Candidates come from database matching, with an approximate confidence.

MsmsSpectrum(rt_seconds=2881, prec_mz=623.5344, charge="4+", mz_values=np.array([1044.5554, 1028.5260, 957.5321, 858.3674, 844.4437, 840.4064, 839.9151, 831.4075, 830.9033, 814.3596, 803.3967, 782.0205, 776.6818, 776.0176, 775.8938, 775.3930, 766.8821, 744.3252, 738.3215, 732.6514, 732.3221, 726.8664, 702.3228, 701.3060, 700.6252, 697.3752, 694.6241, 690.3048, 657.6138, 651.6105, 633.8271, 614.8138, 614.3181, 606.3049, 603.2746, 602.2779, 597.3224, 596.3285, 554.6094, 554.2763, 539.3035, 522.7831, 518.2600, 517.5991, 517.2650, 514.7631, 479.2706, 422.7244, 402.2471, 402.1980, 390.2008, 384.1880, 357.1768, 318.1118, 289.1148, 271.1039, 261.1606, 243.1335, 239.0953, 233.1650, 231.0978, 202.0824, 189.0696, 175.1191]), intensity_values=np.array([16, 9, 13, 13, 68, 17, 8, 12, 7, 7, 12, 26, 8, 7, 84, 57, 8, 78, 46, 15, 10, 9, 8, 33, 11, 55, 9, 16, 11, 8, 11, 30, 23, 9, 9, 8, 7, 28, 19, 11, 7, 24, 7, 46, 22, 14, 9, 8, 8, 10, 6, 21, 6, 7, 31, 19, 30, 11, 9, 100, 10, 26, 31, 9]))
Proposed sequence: FLESNGKGEEAEEEKEEGHTEL 90%
Mods: none
Calculated monoisotopic mass: 2490.1034 Da
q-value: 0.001
Source protein: Protein disulfide-isomerase (WBGene00277819, A0A454Y1F8)
Precursor neutral mass: 2490.108 Da
Residues whose order the peaks leave open: S4-K7, G8-K15, E16-T20, E21-L22
Assigned peaks: 233.1650 (a2+), 243.1335 (y2-H2O+), 261.1606 (b2+), 390.2008 (b3+), 701.3060 (y19+++), 744.3252 (b20+++), 782.0205 (y21+++), 814.3596 (y7+), 858.3674 (y15++)

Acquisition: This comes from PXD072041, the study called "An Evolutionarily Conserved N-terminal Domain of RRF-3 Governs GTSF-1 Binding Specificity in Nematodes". Species in the dataset: Caenorhabditis briggsae and Pristionchus pacificus. The sample: material: whole animals (gravid adults); genotype: wild type; treatment: IgG control (rabbit IgG); time: adult; extract: immunoprecipitation. Digestion was done with trypsin. Fragmentation: HCD; instrument: Q Exactive Plus.